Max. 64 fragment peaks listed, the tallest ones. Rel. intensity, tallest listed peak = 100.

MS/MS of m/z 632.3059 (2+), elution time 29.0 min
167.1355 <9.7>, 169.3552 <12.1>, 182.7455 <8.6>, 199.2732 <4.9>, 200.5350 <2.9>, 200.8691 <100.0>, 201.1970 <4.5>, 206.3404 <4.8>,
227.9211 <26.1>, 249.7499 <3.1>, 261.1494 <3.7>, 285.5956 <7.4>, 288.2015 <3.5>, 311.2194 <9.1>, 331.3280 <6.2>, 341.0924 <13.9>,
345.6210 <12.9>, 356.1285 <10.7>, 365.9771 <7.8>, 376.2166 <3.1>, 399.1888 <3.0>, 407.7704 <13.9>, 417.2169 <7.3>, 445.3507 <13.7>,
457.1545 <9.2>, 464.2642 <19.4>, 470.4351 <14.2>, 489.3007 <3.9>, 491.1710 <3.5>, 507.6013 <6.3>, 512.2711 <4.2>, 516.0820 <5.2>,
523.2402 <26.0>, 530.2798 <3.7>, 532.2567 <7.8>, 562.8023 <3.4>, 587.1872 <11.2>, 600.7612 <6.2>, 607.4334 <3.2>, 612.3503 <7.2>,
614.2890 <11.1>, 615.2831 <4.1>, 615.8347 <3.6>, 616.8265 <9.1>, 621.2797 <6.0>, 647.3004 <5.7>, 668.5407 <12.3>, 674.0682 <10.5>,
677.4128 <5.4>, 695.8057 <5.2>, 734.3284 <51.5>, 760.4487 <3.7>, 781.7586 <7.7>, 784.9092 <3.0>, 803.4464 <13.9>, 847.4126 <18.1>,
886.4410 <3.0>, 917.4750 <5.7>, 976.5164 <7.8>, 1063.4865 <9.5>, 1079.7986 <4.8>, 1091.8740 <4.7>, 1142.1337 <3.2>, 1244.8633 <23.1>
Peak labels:
- 288.2015: y2 +IR
- 647.3004: y5 +DDE
- 734.3284: y6 +S
- 847.4126: y7 +I
- 1063.4865: y9 +SE
- 530.2798: b5
- 523.2402: y9-H2O^2
- 399.1888: b4-H2O
- 512.2711: b5-H2O
Hits:
1. LSSEISDDEIR (prob. 99%)
PTMs: none
Elemental formula: C51H86N14O23
Calculated mass: 1262.5990 Da
Backbone bonds with an ion: 5 of 10
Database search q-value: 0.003
Precursor neutral mass: 1262.597 Da

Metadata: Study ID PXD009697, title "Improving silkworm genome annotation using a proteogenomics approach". This one is from Bombyx mori. Proteogenomic reannotation of the silkworm genome using about 9.8 million mass spectra pooled from earlier proteomics analyses of many silkworm tissues (silk glands, gonads, head, brain, endocrine glands, hemolymph, fat body, embryo) of domestic silkworm and posterior silk gland of wild silkworm. Spectra were searched to find new genes, splice variants and corrected gene models. The protein sample was treated with trypsin for digestion. The spectra were recorded on LTQ Orbitrap.